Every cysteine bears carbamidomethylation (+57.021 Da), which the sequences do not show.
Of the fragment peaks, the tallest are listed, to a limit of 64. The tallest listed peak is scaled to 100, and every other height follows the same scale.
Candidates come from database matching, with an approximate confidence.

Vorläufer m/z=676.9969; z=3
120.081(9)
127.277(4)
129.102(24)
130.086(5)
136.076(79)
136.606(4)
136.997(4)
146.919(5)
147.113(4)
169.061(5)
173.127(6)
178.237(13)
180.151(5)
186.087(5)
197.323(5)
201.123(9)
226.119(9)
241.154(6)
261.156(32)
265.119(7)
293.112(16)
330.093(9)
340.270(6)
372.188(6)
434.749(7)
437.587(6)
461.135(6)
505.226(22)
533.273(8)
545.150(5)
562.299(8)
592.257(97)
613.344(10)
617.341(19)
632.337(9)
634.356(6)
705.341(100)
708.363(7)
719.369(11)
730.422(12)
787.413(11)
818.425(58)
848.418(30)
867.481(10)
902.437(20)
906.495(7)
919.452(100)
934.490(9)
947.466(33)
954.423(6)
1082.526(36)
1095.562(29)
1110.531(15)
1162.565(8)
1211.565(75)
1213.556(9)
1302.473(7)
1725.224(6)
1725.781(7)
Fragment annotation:
* 147.113 = y1
* 261.156 = y2
* 505.226 = y4
* 592.257 = y5
* 705.341 = y6
* 818.425 = y7
* 947.466 = y8
* 1110.531 = y9
* 533.273 = b4
* 632.337 = b5
* 719.369 = b6
* 848.418 = b7
* 919.452 = b8
* 1082.526 = b9
* 1211.565 = b10
* 129.102 = y1-H2O
* 130.086 = y1-NH3
* 372.188 = y3-H2O
* 173.127 = LS-CO internal
* 201.123 = LS internal
* 265.119 = YE-CO internal
* 293.112 = YE internal
* 120.081 = Imm-F
* 136.076 = Imm-Y
Leading candidate: KFQEVSEAYEILSDENK, almost certain, 99%
PTMs: none
Chemical formula: C89H137N21O33
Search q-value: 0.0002

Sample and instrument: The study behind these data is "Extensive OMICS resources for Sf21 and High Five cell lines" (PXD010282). The study covers Spodoptera frugiperda and Trichoplusia ni. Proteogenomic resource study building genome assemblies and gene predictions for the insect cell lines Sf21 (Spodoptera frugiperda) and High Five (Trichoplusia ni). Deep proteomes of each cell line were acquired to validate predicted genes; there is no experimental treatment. Conditions of this sample: strain: High Five; material: cells; extract: tryptic peptides, high pH reversed-phase prefractionated; method: MaxQuant Andromeda peak list, HCD FTMS. Protease for the digest: trypsin. Peaks come from MaxQuant's processed lists, in which most multiply charged fragments are given as 1+.